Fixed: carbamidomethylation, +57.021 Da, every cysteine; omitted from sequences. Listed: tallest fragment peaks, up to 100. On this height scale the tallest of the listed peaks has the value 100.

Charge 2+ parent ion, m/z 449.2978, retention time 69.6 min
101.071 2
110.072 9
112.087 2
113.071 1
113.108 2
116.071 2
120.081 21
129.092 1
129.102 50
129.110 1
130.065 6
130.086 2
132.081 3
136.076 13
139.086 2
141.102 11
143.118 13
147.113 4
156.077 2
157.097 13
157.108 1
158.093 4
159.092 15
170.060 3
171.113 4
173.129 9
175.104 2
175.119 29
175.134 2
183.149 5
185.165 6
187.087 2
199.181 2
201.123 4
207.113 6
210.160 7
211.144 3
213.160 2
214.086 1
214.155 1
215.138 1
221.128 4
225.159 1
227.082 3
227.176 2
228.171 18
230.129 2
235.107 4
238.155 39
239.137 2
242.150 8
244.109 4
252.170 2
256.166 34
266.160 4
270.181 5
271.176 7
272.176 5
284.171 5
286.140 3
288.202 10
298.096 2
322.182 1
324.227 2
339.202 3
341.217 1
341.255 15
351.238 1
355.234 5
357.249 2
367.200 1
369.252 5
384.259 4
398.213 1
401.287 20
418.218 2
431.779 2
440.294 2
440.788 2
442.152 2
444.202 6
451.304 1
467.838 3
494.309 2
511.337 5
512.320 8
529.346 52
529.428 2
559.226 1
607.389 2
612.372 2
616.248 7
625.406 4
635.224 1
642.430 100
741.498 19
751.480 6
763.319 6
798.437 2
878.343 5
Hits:
- QLLAAILR (very likely)
Modifications: none | Elemental formula: C41H76N12O10 | Theoretical neutral mass: 896.5807 Da | Precursor error: +0.3 ppm | Cleavages seen: 5 of 7 | Source protein: Serine/threonine-protein kinase PLK3 (PLK3, Q9H4B4) | Position in protein: 289-296 | Species: Homo sapiens | Measured neutral mass: 896.581 Da | Residues whose order the peaks leave open: Q1-L2
Annotation: 101.071 = a1; 112.087 = immonium R-NH3; 157.108 = y1-H2O; 158.093 = y1-NH3; 175.119 = y1; 214.155 = a2; 242.150 = b2; 271.176 = y2-NH3; 288.202 = y2; 355.234 = b3; 384.259 = y3-NH3; 401.287 = y3; 440.294 = precursor-H2O²⁺; 440.788 = precursor-NH3²⁺

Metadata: The sample analysed here came from Homo sapiens. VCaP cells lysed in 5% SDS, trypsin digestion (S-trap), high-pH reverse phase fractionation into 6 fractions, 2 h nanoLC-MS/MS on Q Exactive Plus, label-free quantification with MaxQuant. Recorded for this sample: strain: VCaP; material: prostate cancer cell line. Proteolytic enzyme: trypsin. Fragmentation by HCD; spectra measured on Q Exactive Plus.